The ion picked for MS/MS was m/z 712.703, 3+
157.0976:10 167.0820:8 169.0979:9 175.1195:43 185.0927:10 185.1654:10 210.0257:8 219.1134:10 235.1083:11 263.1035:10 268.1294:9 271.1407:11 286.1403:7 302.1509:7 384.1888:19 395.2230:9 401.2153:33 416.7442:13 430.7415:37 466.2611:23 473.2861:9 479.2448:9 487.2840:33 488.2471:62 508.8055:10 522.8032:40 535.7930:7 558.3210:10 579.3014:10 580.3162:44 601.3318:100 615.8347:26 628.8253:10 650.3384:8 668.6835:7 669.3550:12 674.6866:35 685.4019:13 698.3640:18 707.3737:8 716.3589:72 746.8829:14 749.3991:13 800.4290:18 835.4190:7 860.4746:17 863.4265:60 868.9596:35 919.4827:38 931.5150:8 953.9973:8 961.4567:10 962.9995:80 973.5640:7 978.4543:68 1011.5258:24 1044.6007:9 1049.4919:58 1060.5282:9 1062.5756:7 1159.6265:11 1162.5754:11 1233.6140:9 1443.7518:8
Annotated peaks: y1 +R at 175.1195; y3 +PE at 401.2153; y4 +S at 488.2471; y5 +L at 601.3318; y6 +D at 716.3589; y7 +F at 863.4265; y8 +D at 978.4543; y9 +A at 1049.4919; y10 +L at 1162.5754; y11 +A at 1233.6140; y13 +PL at 1443.7518; y14(2+) +R at 800.4290; y15(2+) +H at 868.9596; y16(2+) +T at 919.4827; y17(2+) +S at 962.9995; y18(2+) +P at 1011.5258; y18(3+) at 674.6866; y3-NH3 at 384.1888; y17-H2O(2+) at 953.9973; b9-NH3(2+) at 479.2448; b10-NH3(2+) at 535.7930; b12-NH3(2+) at 628.8253; a3 at 271.1407; int PS-CO at 157.0976; int PS-H2O at 167.0820; int PS at 185.0927; int DF-CO at 235.1083; int DF at 263.1035; int PST-H2O at 268.1294; int PST at 286.1403; int PSTHR at 579.3014
Likeliest peptide: (carb)-APSTHRPLALADFDLSPER
Certainty: fairly confident, 90%
Modifications: carbamylation on the N-terminus
Molecular formula: C93H146N28O30
Calculated monoisotopic mass: 2135.0760 Da
Explained intensity: 65%
Backbone bonds with an ion: 16 of 18
Protein: Indoleamine 2,3-dioxygenase (NITINOP_1554, A0A0S4KQ16)
Location: 2-20
Neutral mass: 2135.087 Da
Residues whose order the peaks leave open: P7-L8, P17-E18

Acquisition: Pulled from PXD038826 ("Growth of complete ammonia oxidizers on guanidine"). The sample comes from Candidatus Nitrospira inopinata. The protease here was trypsin. Instrument: Q Exactive HF; fragmentation: HCD.